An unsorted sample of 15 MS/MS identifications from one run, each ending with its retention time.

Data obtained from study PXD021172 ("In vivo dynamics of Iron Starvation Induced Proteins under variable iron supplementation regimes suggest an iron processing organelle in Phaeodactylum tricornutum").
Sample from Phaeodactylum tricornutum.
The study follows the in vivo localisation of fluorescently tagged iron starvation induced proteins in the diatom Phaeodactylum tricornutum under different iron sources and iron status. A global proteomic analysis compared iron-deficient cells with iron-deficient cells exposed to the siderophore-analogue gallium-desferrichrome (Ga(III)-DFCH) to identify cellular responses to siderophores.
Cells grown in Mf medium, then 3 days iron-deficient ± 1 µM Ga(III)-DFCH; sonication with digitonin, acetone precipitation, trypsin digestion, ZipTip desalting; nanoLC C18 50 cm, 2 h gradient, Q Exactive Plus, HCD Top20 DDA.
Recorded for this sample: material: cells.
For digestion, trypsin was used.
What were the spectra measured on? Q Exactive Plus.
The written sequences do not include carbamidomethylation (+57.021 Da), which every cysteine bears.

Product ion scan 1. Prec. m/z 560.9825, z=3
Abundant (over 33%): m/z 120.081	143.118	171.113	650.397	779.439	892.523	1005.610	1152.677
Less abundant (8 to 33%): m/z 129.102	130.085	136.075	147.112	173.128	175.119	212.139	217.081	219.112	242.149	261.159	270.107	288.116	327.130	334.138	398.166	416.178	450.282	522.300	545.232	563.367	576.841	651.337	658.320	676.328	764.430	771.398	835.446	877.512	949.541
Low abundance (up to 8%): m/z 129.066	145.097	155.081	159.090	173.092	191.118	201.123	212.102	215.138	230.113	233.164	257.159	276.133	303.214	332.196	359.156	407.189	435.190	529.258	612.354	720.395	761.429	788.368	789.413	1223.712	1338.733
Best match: LGATDAFLLESIFRK
Confidence: firm, 99%
Close rivals: n/a
Annotated peaks:
* 120.081 = immonium F
* 129.066 = GA internal
* 129.102 = y1-H2O
* 130.085 = y1-NH3
* 143.118 = a2
* 145.097 = AT-CO internal
* 147.112 = y1
* 155.081 = AT-H2O internal
* 171.113 = b2
* 173.092 = AT internal
* 173.128 = SI-CO internal
* 191.118 = AF-CO internal
* 201.123 = SI internal
* 212.102 = GAT-H2O internal
* 217.081 = TD internal
* 219.112 = AF internal
* 230.113 = GAT internal
* 233.164 = FL-CO internal
* 242.149 = b3
* 261.159 = FL internal
* 270.107 = ATD-H2O internal
* 288.116 = ATD internal
* 303.214 = y2
* 332.196 = AFL internal
* 334.138 = DAF internal
* 359.156 = ATDA internal
* 435.190 = TDAF internal
* 450.282 = y3
* 529.258 = b6
* 563.367 = y4
* 576.841 = y9++
* 612.354 = y10++
* 650.397 = y5
* 658.320 = b7-H2O
* 676.328 = b7
* 720.395 = y12++
* 761.429 = y6-H2O
* 771.398 = b8-H2O
* 779.439 = y6
* 789.413 = b8
* 892.523 = y7
* 1005.610 = y8
* 1152.677 = y9
* 1223.712 = y10
* 1338.733 = y11
Recorded at 70.4 min

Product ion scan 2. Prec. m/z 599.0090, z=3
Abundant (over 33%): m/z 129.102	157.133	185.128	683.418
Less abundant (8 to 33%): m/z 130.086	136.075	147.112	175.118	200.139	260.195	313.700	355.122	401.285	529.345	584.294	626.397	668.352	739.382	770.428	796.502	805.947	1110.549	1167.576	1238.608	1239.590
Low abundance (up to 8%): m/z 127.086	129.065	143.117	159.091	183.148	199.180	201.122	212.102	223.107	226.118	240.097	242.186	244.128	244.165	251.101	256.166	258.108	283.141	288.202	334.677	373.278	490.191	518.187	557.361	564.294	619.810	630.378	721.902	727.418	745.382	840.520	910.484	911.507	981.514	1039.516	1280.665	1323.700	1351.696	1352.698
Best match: AIAPIRWDLEEQILK
Confidence: firm, 99%
Close rivals: n/a
Annotated peaks:
* 129.102 = y1-H2O
* 130.086 = y1-NH3
* 147.112 = y1
* 157.133 = a2
* 159.091 = immonium W
* 185.128 = b2
* 242.186 = y2-H2O
* 256.166 = b3
* 260.195 = y2
* 373.278 = y3
* 630.378 = y5
* 668.352 = PIRWD internal
* 721.902 = y11++
* 770.428 = y12++
* 805.947 = y13++
Recorded at 62.7 min

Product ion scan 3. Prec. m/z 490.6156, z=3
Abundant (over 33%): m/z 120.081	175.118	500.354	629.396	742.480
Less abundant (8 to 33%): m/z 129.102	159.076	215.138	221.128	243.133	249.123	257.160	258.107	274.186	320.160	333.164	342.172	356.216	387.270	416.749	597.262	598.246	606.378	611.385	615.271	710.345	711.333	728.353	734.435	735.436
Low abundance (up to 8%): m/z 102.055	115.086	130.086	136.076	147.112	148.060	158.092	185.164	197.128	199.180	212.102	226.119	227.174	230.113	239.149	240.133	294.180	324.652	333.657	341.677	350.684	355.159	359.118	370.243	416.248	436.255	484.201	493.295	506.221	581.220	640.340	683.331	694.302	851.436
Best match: QKDENILELLVR
Confidence: firm, 99%
Close rivals: n/a
Annotated peaks:
* 102.055 = immonium E
* 120.081 = b2-H2O++
* 158.092 = y1-NH3
* 175.118 = y1
* 199.180 = IL-CO internal
* 215.138 = LE-CO internal
* 227.174 = IL internal
* 239.149 = b2-H2O
* 240.133 = b2-NH3
* 243.133 = LE internal
* 257.160 = b2
* 274.186 = y2
* 355.159 = b3-NH3
* 356.216 = ILE internal
* 359.118 = DEN internal
* 370.243 = y3-NH3
* 387.270 = y3
* 484.201 = b4-NH3
* 500.354 = y4
* 597.262 = b5-H2O
* 598.246 = b5-NH3
* 611.385 = y5-H2O
* 615.271 = b5
* 629.396 = y5
* 710.345 = b6-H2O
* 711.333 = b6-NH3
* 728.353 = b6
* 742.480 = y6
Recorded at 61.0 min

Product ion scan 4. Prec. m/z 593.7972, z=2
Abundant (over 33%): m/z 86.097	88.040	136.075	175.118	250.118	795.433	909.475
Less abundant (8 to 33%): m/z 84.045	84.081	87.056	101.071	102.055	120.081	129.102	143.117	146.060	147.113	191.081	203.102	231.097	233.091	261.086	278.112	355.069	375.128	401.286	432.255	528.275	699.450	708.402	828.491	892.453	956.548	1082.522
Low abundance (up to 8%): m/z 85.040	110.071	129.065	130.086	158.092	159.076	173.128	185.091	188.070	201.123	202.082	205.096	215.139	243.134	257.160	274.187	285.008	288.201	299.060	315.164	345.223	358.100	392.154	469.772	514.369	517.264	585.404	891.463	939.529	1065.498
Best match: NYNSLYSAVR
Confidence: firm, 99%
Close rivals: n/a
Annotated peaks:
* 86.097 = immonium L/I
* 87.056 = a1
* 136.075 = immonium Y
* 158.092 = y1-NH3
* 159.076 = SA internal
* 173.128 = SL-CO internal
* 175.118 = y1
* 201.123 = SL internal
* 202.082 = NS internal
* 250.118 = a2
* 257.160 = y2-NH3
* 261.086 = b2-NH3
* 274.187 = y2
* 278.112 = b2
* 315.164 = NSL internal
* 345.223 = y3
* 375.128 = b3-NH3
* 392.154 = b3
* 432.255 = y4
* 708.402 = y6
* 795.433 = y7
* 891.463 = y8-H2O
* 892.453 = y8-NH3
* 909.475 = y8
Recorded at 35.1 min

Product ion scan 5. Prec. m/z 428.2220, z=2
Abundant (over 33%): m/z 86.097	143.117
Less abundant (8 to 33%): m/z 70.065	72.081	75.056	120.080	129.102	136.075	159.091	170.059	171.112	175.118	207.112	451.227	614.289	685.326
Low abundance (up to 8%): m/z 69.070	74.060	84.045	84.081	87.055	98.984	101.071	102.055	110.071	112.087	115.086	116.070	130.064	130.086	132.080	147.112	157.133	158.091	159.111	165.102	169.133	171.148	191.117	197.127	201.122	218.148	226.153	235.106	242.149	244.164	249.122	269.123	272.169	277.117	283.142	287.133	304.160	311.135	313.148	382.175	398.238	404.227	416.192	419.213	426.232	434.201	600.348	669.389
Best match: GIAYFER
Confidence: firm, 99%
Close rivals: n/a
Annotated peaks:
* 84.045 = immonium E-H2O
* 86.097 = immonium L/I
* 102.055 = immonium E
* 112.087 = immonium R-NH3
* 120.080 = immonium F
* 136.075 = immonium Y
* 143.117 = a2
* 158.091 = y1-NH3
* 171.112 = b2
* 175.118 = y1
* 207.112 = AY-CO internal
* 235.106 = AY internal
* 242.149 = b3
* 249.122 = FE-CO internal
* 277.117 = FE internal
* 283.142 = YF-CO internal
* 287.133 = y2-NH3
* 304.160 = y2
* 311.135 = YF internal
* 382.175 = AYF internal
* 419.213 = parent-H2O++
* 434.201 = y3-NH3
* 451.227 = y3
* 614.289 = y4
* 685.326 = y5
Recorded at 34.7 min

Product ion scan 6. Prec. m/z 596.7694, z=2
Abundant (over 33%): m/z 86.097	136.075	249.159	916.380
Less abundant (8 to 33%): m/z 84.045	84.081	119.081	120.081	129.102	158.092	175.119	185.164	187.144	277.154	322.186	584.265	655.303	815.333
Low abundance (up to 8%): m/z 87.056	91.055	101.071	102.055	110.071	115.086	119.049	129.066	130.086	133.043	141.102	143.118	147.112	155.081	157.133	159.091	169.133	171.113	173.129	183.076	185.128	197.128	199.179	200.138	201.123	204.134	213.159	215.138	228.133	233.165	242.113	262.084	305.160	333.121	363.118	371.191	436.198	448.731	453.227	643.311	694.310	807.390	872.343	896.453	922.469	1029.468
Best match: YLTCAMMFR
Confidence: firm, 99%
Close rivals: n/a
Annotated peaks:
* 86.097 = immonium L/I
* 120.081 = immonium F
* 133.043 = immonium C(cam)
* 136.075 = immonium Y
* 158.092 = y1-NH3
* 175.119 = y1
* 187.144 = LT-CO internal
* 197.128 = LT-H2O internal
* 215.138 = LT internal
* 249.159 = a2
* 262.084 = TC internal
* 277.154 = b2
* 305.160 = y2-NH3
* 322.186 = y2
* 333.121 = TCA internal
* 436.198 = y3-NH3
* 453.227 = y3
* 584.265 = y4
* 655.303 = y5
* 815.333 = y6
* 916.380 = y7
* 1029.468 = y8
Recorded at 49.7 min

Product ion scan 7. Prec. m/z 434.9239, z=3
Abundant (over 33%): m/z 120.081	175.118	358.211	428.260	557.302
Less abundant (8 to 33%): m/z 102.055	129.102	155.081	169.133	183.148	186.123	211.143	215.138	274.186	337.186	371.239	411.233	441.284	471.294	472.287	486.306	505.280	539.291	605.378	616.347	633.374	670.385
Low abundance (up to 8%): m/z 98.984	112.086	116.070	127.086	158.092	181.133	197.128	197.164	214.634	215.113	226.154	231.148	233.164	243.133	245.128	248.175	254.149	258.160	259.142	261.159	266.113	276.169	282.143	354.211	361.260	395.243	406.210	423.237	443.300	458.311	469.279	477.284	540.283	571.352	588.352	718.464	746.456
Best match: KFPLFLEGPVR
Confidence: firm, 99%
Close rivals: n/a
Annotated peaks:
* 102.055 = immonium E
* 112.086 = immonium R-NH3
* 120.081 = immonium F
* 127.086 = GP-CO internal
* 155.081 = GP internal
* 158.092 = y1-NH3
* 169.133 = PV-CO internal
* 175.118 = y1
* 183.148 = PL-CO internal
* 186.123 = y3++
* 197.128 = PV internal
* 211.143 = PL internal
* 214.634 = y4++
* 215.138 = LE-CO internal
* 233.164 = LF-CO internal
* 243.133 = LE internal
* 245.128 = FP internal
* 248.175 = a2
* 254.149 = GPV internal
* 258.160 = b2-H2O
* 259.142 = b2-NH3
* 261.159 = LF internal
* 274.186 = y2
* 276.169 = b2
* 354.211 = y3-NH3
* 358.211 = FPL internal
* 371.239 = y3
* 411.233 = y4-NH3
* 428.260 = y4
* 458.311 = a4
* 469.279 = b4-NH3
* 471.294 = PLFL internal
* 486.306 = b4
* 505.280 = FPLF internal
* 539.291 = y5-H2O
* 557.302 = y5
* 605.378 = a5
* 616.347 = b5-NH3
* 633.374 = b5
* 670.385 = y6
* 718.464 = a6
* 746.456 = b6
Recorded at 52.2 min

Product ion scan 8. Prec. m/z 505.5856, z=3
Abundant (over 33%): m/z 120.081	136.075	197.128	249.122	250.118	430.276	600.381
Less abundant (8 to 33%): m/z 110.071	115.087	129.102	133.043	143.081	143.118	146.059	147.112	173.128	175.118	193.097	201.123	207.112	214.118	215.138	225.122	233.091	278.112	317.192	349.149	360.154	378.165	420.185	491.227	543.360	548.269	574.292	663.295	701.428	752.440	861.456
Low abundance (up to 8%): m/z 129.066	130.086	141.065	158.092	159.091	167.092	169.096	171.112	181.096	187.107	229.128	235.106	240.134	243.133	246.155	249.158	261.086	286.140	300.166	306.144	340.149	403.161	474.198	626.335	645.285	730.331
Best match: NYAAAYCTGLLAAR
Confidence: firm, 99%
Close rivals: n/a
Annotated peaks:
* 115.087 = AA-CO internal
* 133.043 = immonium C(cam)
* 136.075 = immonium Y
* 143.081 = AA internal
* 143.118 = GL-CO internal
* 158.092 = y1-NH3
* 171.112 = GL internal
* 175.118 = y1
* 207.112 = YA-CO internal
* 214.118 = AAA internal
* 229.128 = y2-NH3
* 235.106 = YA internal
* 246.155 = y2
* 250.118 = a2
* 261.086 = b2-NH3
* 278.112 = b2
* 300.166 = y3-NH3
* 306.144 = YAA internal
* 317.192 = y3
* 349.149 = b3
* 403.161 = b4-NH3
* 420.185 = b4
* 430.276 = y4
* 474.198 = b5-NH3
* 491.227 = b5
* 543.360 = y5
* 600.381 = y6
* 701.428 = y7
* 861.456 = y8
Recorded at 47.2 min

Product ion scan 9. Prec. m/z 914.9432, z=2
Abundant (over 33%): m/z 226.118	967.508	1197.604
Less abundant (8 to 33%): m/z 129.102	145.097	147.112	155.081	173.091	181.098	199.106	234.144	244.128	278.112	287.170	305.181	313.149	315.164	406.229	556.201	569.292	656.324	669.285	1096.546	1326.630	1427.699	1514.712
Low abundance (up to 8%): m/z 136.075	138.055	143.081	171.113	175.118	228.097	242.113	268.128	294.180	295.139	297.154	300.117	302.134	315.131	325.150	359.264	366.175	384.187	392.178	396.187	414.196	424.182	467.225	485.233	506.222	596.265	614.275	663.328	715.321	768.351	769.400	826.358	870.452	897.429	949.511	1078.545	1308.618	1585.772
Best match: ATAASTETEPTLSYTASK
Confidence: firm, 99%
Close rivals: n/a
Annotated peaks:
* 129.102 = y1-H2O
* 136.075 = immonium Y
* 143.081 = AA internal
* 145.097 = a2
* 147.112 = y1
* 155.081 = b2-H2O
* 171.113 = PT-CO internal
* 173.091 = b2
* 181.098 = PT-H2O internal
* 199.106 = PT internal
* 226.118 = b3-H2O
* 234.144 = y2
* 244.128 = b3
* 287.170 = y3-H2O
* 297.154 = b4-H2O
* 305.181 = y3
* 315.164 = b4
* 384.187 = b5-H2O
* 406.229 = y4
* 485.233 = b6-H2O
* 569.292 = y5
* 614.275 = b7-H2O
* 656.324 = y6
* 663.328 = PTLSYT internal
* 715.321 = b8-H2O
* 769.400 = y7
* 870.452 = y8
* 949.511 = y9-H2O
* 967.508 = y9
* 1078.545 = y10-H2O
* 1096.546 = y10
* 1197.604 = y11
* 1308.618 = y12-H2O
* 1326.630 = y12
* 1427.699 = y13
* 1514.712 = y14
* 1585.772 = y15
Recorded at 31.8 min

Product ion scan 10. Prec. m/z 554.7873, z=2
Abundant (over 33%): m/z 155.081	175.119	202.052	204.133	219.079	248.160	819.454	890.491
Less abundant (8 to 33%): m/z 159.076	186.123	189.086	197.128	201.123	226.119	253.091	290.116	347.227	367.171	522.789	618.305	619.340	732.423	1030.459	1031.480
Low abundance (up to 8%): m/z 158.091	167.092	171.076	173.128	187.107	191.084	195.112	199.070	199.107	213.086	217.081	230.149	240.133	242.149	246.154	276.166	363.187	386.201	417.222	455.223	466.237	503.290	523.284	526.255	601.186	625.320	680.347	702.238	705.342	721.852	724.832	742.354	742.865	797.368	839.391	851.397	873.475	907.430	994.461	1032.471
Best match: AM[+15.9949]ASINSAVTK
Confidence: firm, 99%
Close rivals: n/a
Annotated peaks:
* 155.081 = b2-CH4SO
* 191.084 = a2
* 219.079 = b2
* 226.119 = b3-CH4SO
* 230.149 = y2-H2O
* 248.160 = y2
* 290.116 = b3
* 347.227 = y3
* 386.201 = ASIN internal
* 522.789 = parent-CH4SO++
* 619.340 = y6
* 732.423 = y7
* 819.454 = y8
* 890.491 = y9
Recorded at 17.6 min

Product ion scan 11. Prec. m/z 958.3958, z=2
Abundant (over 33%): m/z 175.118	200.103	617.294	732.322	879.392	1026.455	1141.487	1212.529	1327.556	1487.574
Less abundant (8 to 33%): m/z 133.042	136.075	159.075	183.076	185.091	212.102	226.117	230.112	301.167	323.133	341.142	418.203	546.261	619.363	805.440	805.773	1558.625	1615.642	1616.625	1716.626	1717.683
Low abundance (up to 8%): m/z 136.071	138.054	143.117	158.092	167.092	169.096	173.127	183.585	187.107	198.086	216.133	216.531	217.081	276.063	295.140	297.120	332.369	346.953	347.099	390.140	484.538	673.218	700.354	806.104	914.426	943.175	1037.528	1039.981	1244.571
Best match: AQTGACDADFFDAQNER
Confidence: firm, 99%
Close rivals: n/a
Annotated peaks:
* 133.042 = immonium C(cam)
* 158.092 = y1-NH3
* 159.075 = TG internal
* 175.118 = y1
* 183.076 = b2-NH3
* 200.103 = b2
* 212.102 = QT-H2O internal
* 230.112 = QT internal
* 276.063 = CD internal
* 341.142 = b4-NH3
* 347.099 = ACD internal
* 390.140 = TGAC internal
* 418.203 = y3
* 546.261 = y4
* 617.294 = y5
* 732.322 = y6
* 879.392 = y7
* 1026.455 = y8
* 1141.487 = y9
* 1212.529 = y10
* 1327.556 = y11
* 1487.574 = y12
* 1558.625 = y13
* 1615.642 = y14
Recorded at 42.2 min

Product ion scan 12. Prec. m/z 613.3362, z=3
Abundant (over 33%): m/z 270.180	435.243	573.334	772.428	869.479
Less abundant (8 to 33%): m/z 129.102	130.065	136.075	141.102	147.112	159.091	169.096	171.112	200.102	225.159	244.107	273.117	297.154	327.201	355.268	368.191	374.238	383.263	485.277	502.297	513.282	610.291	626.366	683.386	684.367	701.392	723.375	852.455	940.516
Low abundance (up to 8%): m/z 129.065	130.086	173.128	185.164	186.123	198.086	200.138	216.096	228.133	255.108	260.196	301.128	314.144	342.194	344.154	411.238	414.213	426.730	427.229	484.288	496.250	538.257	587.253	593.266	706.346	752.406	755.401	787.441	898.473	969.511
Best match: IGVIGWGSQAPAQAQNLK
Confidence: firm, 99%
Close rivals: n/a
Annotated peaks:
* 129.102 = y1-H2O
* 130.086 = y1-NH3
* 141.102 = AP-CO internal
* 147.112 = y1
* 159.091 = immonium W
* 169.096 = AP internal
* 171.112 = b2
* 198.086 = SQ-H2O internal
* 200.102 = QA internal
* 200.138 = NL-CO internal
* 216.096 = SQ internal
* 228.133 = NL internal
* 244.107 = GW internal
* 255.108 = GSQ-H2O internal
* 260.196 = y2
* 270.180 = b3
* 273.117 = GSQ internal
* 297.154 = QAP internal
* 301.128 = GWG internal
* 314.144 = AQN internal
* 327.201 = GVIG internal
* 344.154 = GSQA internal
* 355.268 = a4
* 368.191 = QAPA internal
* 374.238 = y3
* 383.263 = b4
* 414.213 = IGWG internal
* 426.730 = y8-NH3++
* 427.229 = AQNL internal
* 435.243 = y8++
* 484.288 = y4-H2O
* 496.250 = PAQAQ internal
* 502.297 = y4
* 573.334 = y5
* 610.291 = PAQAQN internal
* 626.366 = b6
* 683.386 = b7
* 684.367 = y6-NH3
* 701.392 = y6
* 752.406 = b8-H2O
* 755.401 = y7-NH3
* 772.428 = y7
* 852.455 = y8-NH3
* 869.479 = y8
* 898.473 = b9
* 940.516 = y9
* 969.511 = b10
Recorded at 50.9 min

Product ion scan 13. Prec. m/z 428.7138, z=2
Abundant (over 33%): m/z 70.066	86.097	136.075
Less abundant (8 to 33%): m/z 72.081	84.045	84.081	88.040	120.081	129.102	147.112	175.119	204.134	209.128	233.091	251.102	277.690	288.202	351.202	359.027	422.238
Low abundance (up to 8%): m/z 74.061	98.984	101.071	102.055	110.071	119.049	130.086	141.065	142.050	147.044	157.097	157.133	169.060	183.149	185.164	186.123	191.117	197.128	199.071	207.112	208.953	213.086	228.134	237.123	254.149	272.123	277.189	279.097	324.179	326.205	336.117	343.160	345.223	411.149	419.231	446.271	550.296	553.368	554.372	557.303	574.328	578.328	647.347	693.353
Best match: YDGVAFGK
Confidence: firm, 99%
Close rivals: n/a
Annotated peaks:
* 72.081 = immonium V
* 84.081 = immonium K-NH3
* 88.040 = immonium D
* 120.081 = immonium F
* 129.102 = y1-H2O
* 130.086 = y1-NH3
* 136.075 = immonium Y
* 147.112 = y1
* 186.123 = y2-H2O
* 204.134 = y2
* 228.134 = GVA internal
* 251.102 = a2
* 272.123 = DGV internal
* 279.097 = b2
* 336.117 = b3
* 343.160 = DGVA internal
* 351.202 = y3
* 422.238 = y4
* 578.328 = y6
* 693.353 = y7
Recorded at 29.0 min

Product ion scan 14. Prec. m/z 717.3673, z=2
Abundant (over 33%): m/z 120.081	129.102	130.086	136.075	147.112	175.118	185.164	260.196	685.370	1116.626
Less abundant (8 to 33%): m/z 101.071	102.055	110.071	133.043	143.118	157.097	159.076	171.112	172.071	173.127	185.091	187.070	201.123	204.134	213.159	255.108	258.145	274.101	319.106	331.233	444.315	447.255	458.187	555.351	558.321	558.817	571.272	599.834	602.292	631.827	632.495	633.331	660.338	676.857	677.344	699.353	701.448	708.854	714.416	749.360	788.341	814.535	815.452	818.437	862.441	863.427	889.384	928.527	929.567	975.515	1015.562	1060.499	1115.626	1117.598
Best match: NGM[+15.9949]GEDLKEIALK
Confidence: firm, 99%
Close rivals: n/a
Annotated peaks:
* 102.055 = immonium E
* 129.102 = y1-H2O
* 130.086 = y1-NH3
* 147.112 = y1
* 172.071 = b2
* 255.108 = b3-CH4SO
* 260.196 = y2
* 319.106 = b3
* 331.233 = y3
* 444.315 = y4
* 555.351 = y5-H2O
* 558.321 = y10++
* 558.817 = y10++ 13C
* 599.834 = y11-CH4SO++
* 631.827 = y11++
* 660.338 = y12++
* 685.370 = parent-CH4SO++
* 701.448 = y6
* 708.854 = parent-NH3++
* 814.535 = y7
* 929.567 = y8
* 1115.626 = y10
* 1116.626 = y10 13C
Recorded at 30.9 min

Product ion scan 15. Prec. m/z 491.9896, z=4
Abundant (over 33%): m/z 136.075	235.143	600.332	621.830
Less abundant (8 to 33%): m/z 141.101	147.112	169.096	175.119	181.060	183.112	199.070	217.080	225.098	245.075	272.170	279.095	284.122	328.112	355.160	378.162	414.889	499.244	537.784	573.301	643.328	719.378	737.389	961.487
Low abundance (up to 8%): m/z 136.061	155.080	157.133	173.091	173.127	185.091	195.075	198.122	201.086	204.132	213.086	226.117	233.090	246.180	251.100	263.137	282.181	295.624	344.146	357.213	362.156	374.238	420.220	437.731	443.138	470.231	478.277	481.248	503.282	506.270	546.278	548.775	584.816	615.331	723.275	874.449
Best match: VYDETDPAISHHPEQVK
Confidence: firm, 99%
Close rivals: n/a
Annotated peaks:
* 136.075 = immonium Y
* 141.101 = PA-CO internal
* 147.112 = y1
* 169.096 = PA internal
* 185.091 = DP-CO internal
* 199.070 = TD-H2O internal
* 213.086 = DP internal
* 217.080 = TD internal
* 225.098 = SH internal
* 235.143 = a2
* 245.075 = DE internal
* 246.180 = y2
* 251.100 = YD-CO internal
* 263.137 = b2
* 279.095 = YD internal
* 282.181 = PAI internal
* 284.122 = DPA internal
* 344.146 = SHH-H2O internal
* 355.160 = PEQ internal
* 357.213 = y3-NH3
* 362.156 = SHH internal
* 374.238 = y3
* 378.162 = b3
* 414.889 = y11+++
* 437.731 = y7++
* 481.248 = y8++
* 503.282 = y4
* 506.270 = PAISH internal
* 537.784 = y9++
* 573.301 = y10++
* 600.332 = y5
* 621.830 = y11++
* 643.328 = PAISHH internal
* 719.378 = y6-H2O
* 723.275 = b6
* 737.389 = y6
* 874.449 = y7
* 961.487 = y8
Recorded at 20.2 min